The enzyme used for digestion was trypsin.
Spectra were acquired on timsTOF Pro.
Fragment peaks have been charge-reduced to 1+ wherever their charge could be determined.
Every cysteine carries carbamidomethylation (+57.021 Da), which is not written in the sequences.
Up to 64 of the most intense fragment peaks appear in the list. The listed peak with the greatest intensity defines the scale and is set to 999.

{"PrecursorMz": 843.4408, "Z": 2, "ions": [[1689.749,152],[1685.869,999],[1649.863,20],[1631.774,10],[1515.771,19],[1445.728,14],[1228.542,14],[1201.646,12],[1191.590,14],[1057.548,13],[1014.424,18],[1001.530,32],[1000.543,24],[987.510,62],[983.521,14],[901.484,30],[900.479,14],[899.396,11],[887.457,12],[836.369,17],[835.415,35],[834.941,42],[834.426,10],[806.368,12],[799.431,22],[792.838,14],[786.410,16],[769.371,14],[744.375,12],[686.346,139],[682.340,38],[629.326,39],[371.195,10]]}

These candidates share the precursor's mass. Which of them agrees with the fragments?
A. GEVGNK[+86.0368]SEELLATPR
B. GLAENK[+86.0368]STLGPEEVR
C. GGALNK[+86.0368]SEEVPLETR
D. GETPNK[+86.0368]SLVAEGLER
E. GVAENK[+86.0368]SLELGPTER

Selected: B, GLAENK[+86.0368]STLGPEEVR. Matched b and y ions by option: 0 for A, 12 for B, 1 for C, 0 for D and 1 for E.

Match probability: 0.90
Assignments: 371.195 (b4), 629.326 (y5), 682.340 (b6-NH3), 686.346 (y6), 769.371 (b7-NH3), 786.410 (b7), 799.431 (y7), 834.426 (parent-H2O^2), 834.941 (parent-NH3^2), 887.457 (b8), 900.479 (y8), 983.521 (b9-NH3), 987.510 (y9), 1000.543 (b9), 1057.548 (b10), 1201.646 (y10), 1515.771 (y13), 1685.869 (parent)